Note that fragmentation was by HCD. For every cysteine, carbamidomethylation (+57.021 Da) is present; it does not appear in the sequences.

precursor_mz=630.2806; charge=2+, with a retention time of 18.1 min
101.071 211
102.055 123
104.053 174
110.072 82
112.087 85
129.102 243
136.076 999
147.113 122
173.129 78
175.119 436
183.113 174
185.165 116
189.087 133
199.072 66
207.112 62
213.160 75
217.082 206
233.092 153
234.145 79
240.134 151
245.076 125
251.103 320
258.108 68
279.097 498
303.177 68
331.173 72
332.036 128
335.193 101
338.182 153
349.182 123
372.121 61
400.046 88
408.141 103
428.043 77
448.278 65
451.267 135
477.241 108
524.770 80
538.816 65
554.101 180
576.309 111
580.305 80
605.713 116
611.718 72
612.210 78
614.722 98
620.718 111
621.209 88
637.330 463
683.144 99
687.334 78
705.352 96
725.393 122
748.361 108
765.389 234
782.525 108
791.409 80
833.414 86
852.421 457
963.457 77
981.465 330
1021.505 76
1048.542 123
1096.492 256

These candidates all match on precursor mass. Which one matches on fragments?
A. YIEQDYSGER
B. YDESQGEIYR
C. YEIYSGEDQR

B (YDESQGEIYR).

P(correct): 0.99
Labelled peaks:
- 136.076: imm Y
- 279.097: b2
- 637.330: y5
- 852.421: y7
- 175.119: y1
- 981.465: y8
- 251.103: a2
- 1096.492: y9
- 765.389: y6
- 101.071: imm Q
- 217.082: internal-ES
- 338.182: y2
- 451.267: y3
- 189.087: internal-ES-CO
- 245.076: internal-DE
- 102.055: imm E
- 748.361: y6-NH3
- 408.141: b3
- 112.087: imm R-NH3
- 580.305: y4
- 963.457: y8-H2O
- 199.072: internal-ES-H2O